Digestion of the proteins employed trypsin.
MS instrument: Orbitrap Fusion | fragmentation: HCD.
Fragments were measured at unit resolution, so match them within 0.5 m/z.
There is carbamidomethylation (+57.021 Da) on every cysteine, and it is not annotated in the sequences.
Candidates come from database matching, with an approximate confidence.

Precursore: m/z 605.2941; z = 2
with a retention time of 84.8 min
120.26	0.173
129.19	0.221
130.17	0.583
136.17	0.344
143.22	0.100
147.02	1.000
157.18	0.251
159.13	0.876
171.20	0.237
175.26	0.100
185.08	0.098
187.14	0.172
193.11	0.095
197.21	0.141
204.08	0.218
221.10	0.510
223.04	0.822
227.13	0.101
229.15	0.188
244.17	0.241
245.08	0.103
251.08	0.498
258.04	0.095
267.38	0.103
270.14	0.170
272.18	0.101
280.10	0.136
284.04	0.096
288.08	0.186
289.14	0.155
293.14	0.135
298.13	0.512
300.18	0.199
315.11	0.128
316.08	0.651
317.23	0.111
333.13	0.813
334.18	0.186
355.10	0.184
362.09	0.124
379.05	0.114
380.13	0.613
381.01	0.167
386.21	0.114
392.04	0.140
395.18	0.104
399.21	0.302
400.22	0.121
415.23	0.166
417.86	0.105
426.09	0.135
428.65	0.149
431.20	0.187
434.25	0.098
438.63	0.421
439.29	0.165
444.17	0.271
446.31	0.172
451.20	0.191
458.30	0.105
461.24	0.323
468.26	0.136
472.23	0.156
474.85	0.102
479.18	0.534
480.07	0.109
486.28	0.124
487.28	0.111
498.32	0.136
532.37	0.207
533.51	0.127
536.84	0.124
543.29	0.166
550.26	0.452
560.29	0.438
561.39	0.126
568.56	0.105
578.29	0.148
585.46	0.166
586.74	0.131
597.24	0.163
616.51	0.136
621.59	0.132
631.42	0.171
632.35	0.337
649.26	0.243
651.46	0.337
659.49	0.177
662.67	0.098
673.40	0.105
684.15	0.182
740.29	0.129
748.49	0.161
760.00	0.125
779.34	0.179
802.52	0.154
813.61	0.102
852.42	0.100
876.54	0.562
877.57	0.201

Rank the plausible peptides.
SYEVVAVEWGA
Conf.: 0.99
Next best: none

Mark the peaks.
147.02 y2; 159.13 imm W; 223.04 a2; 333.13 y3; 380.13 b3; 479.18 b4; 251.08 b2; 560.29 b5-H2O; 136.17 imm Y; 632.35 y6; 461.24 b4-H2O; 444.17 y4-H2O; 649.26 b6; 451.20 a4; 381.01 b3 isotope; 543.29 y5-H2O; 578.29 b5; 315.11 y3-H2O; 362.09 b3-H2O; 480.07 b4 isotope